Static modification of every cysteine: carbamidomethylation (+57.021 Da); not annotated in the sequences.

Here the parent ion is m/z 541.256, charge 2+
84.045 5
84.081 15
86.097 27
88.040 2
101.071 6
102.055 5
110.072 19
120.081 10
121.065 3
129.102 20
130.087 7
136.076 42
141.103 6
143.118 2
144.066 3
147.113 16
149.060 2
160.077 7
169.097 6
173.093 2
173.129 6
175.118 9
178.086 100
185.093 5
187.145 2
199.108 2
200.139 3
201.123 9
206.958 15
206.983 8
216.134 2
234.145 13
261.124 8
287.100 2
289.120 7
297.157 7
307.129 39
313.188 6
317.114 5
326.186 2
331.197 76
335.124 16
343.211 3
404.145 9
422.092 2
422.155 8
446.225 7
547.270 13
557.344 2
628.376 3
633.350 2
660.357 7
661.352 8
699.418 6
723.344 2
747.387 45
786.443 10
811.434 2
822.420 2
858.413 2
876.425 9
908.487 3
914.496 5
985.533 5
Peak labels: Imm-E-H2O (84.045), Imm-K-NH3 (84.081), Imm-L/I (86.097), Imm-D (88.040), Imm-E (102.055), y1-H2O (129.102), y1-NH3 (130.087), Imm-Y (136.076), y1 (147.113), int(SL-CO) (173.129), a1 (178.086), int(PS) (185.093), int(SL) (201.123), y2-H2O (216.134), y2 (234.145), a2 (307.129), y3-H2O (313.188), b2-H2O (317.114), y3 (331.197), b2 (335.124), b3-H2O (404.145), b3 (422.155), y4 (446.225), y5 (547.270), y6 (660.357), y7 (747.387), y8-H2O (858.413), y8 (876.425)
Matches:
- [Acetyl]-YESLTDPSK (prob. 99%)
PTMs: acetylation on the N-terminus
Elemental formula: C47H72N10O19
Calculated monoisotopic mass: 1080.4975 Da
Measured neutral mass: 1080.497 Da

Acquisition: The sample derives from Homo sapiens. Conditions of this sample: strain: OVISE; material: cultured cells; genotype: ARID1A mutant with tet-inducible wild-type ARID1A; treatment: vehicle (DMSO); time: 96 h; medium: RPMI 1640 with 10% fetal calf serum. The data were collected using HCD fragmentation.